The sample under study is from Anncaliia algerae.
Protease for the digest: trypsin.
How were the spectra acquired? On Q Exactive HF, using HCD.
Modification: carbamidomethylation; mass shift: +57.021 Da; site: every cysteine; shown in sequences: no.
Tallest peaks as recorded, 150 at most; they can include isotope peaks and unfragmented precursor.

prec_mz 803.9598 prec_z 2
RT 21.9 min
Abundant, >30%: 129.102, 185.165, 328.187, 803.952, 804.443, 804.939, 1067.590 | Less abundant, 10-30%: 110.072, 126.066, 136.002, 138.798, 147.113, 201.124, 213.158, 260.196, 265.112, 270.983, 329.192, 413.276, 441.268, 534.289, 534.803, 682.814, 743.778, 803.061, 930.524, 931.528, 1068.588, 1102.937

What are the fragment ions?
Imm-H (110.072) | y(1)-H2O (129.102) | y(1) (147.113) | a(2) (185.165) | b(2) (213.158) | y(2) (260.196) | b(3) (328.187) | b(3) M+1 (329.192) | a(4) (413.276) | b(4) (441.268) | y(9)^2 (534.289) | y(8) (930.524) | y(8) M+1 (931.528) | y(9) (1067.590) | y(9) M+1 (1068.588)

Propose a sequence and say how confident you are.
* VIDIVHGINKEEIK (99%)

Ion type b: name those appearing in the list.
b2, b3 and b4.